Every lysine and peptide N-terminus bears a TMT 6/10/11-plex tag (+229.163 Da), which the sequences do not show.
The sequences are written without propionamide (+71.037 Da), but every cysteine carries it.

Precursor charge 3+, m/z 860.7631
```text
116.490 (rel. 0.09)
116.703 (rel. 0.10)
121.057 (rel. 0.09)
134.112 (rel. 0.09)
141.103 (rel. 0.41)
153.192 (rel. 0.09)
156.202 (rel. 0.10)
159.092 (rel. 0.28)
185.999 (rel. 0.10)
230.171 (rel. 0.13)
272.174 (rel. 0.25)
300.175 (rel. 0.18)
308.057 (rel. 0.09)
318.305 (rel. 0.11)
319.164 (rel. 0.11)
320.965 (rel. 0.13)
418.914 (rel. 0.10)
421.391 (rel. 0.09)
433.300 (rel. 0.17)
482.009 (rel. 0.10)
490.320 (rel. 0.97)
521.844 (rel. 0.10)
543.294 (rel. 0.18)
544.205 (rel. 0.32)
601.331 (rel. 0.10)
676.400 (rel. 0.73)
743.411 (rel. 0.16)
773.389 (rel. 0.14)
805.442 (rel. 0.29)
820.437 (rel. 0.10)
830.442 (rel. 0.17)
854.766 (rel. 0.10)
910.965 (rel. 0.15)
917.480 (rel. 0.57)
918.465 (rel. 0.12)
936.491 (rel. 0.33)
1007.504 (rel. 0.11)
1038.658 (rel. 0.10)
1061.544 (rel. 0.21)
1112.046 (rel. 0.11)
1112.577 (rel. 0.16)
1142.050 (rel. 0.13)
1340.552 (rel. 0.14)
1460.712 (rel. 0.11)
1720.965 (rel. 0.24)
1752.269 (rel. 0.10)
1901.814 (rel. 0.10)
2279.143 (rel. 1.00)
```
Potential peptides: {"SPESLSSPAMEDLAMEWGGK": 0.99}
Explained intensity: 47%
Bond coverage: 10 of 19
Protein match: Microtubule-associated protein 1A (Map1a, Q9QYR6)
Protein positions: 1310-1329
Neutral mass: 2579.267 Da
Order taken from the database: S1-E3, S4-L5, P8-L13, G19-K20
Fragment assignments:
159.092 → W immonium
230.171 → whole tag
433.300 → y2
490.320 → y3
543.294 → b3
544.205 → internal-PAMED
676.400 → y4
743.411 → b5
805.442 → y5
830.442 → b6
854.766 → precursor-H2O 3+
917.480 → b7
918.465 → y6-H2O
936.491 → y6
1007.504 → y7

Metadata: The sample was sourced from Mus musculus. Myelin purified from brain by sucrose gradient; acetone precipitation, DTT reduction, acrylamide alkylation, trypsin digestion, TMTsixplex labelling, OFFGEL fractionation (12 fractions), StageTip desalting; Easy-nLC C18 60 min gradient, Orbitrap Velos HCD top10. Conditions of this sample: material: brain myelin; mixed conditions: wild type and FA2H knockout at 6, 13 and 17 months. Proteolytic enzyme: trypsin. Data were collected on LTQ Orbitrap Velos. Fragment m/z values are singly charged equivalents where a charge could be assigned, and as recorded otherwise.